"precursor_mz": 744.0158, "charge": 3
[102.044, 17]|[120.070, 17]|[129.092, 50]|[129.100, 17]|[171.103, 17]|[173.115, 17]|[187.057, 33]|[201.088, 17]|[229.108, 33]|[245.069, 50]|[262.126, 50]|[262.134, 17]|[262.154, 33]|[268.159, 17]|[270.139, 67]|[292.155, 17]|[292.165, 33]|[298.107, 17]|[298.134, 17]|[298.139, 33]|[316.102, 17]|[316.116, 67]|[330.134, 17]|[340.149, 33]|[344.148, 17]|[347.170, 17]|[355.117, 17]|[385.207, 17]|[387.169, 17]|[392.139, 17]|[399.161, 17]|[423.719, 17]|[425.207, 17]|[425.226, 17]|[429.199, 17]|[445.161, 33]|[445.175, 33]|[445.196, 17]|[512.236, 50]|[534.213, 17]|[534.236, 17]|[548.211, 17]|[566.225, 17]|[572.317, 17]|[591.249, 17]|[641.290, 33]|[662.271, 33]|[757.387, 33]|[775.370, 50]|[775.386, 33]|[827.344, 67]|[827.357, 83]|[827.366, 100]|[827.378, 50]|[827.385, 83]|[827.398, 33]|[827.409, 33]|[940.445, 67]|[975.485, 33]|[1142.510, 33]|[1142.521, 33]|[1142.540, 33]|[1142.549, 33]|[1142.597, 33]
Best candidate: QAFDEAIAELDSLGEESYKD (90%)
Formula: C96H144N22O39 | Bonds covered: 10 of 19 | From protein: 14-3-3-like protein (P52908) | Location: 200-219 | Organism: Chlamydomonas reinhardtii | Precursor neutral mass: 2229.026 Da | Peptide ends: one end was not made by the enzyme
Peaks accounted for:
ion	m/z
y7	827.344
y8	940.445
y4	512.236
b7	775.370
b4-NH3	445.175
y5	641.290
b6	662.271
y10	1142.510
b3	347.170
y3	425.207
b5	591.249

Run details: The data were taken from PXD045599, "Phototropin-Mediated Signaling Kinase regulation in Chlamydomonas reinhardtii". Material from Chlamydomonas reinhardtii was analysed. The protease here was trypsin. Data acquired on TripleTOF 5600.